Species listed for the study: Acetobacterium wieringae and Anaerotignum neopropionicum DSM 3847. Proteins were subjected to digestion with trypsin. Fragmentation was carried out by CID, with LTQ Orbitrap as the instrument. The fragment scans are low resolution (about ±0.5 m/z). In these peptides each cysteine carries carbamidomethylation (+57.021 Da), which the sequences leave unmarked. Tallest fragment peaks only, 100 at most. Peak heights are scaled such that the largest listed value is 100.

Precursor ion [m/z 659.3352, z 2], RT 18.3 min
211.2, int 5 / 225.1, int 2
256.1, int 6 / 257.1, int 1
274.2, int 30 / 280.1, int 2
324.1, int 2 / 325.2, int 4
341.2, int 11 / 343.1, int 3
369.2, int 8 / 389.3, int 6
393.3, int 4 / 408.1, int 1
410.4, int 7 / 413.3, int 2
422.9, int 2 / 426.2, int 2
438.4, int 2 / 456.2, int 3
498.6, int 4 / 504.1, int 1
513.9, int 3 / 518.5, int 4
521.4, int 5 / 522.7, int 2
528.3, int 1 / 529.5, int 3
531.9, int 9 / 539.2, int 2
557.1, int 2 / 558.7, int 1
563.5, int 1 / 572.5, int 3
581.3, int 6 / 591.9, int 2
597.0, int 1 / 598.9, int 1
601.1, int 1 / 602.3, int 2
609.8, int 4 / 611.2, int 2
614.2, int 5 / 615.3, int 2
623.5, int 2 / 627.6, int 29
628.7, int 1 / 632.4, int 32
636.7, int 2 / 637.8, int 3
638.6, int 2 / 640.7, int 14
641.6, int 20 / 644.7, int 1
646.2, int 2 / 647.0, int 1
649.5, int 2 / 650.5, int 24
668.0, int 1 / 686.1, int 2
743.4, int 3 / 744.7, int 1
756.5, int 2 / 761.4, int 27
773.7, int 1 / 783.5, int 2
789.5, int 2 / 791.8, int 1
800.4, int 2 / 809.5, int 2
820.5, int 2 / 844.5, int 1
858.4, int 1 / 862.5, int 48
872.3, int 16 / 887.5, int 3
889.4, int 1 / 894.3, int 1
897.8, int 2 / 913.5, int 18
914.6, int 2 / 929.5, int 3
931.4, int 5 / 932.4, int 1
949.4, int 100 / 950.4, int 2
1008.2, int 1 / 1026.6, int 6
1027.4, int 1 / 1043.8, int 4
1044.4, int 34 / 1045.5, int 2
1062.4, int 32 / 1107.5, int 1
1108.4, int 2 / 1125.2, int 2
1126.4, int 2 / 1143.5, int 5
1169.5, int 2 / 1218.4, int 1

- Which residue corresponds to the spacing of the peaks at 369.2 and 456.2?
  The two peaks differ by 87.0; this matches serine (S), residue mass 87.0.

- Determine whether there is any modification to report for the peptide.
  No, nothing to report.

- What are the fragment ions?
  274.2 -> y2 +VR | 389.3 -> y3 +D | 632.4 -> y5 +NE | 761.4 -> y6 +E | 862.5 -> y7 +T | 949.4 -> y8 +S | 1062.4 -> y9 +L | 531.9 -> y9(2+) | 581.3 -> y10(2+) +V | 609.8 -> y11(2+) +G | 369.2 -> b4 | 456.2 -> b5 +S | 929.5 -> b9 | 1044.4 -> b10 +D | 614.2 -> y5-H2O | 743.4 -> y6-H2O | 931.4 -> y8-H2O | 438.4 -> b5-H2O | 539.2 -> b6-H2O | 1026.6 -> b10-H2O | 341.2 -> a4 | 650.5 -> precursor-H2O(2+) | 950.4 -> y8 M+1

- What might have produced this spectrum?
  VGVLSTENEDVR, probability 99%

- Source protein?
  Hydroxylamine reductase (hcp_3, A0A136WEP1, Anaerotignum neopropionicum), residues 129 to 140; the same sequence is also encoded elsewhere (other genes: 1).

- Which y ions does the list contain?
  y2, y3, y5, y6, y7, y8, y9, y10 and y11.

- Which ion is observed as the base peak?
  At m/z 949.4 the ion is y8, which denotes the last 8 residues (STENEDVR), charge 1+.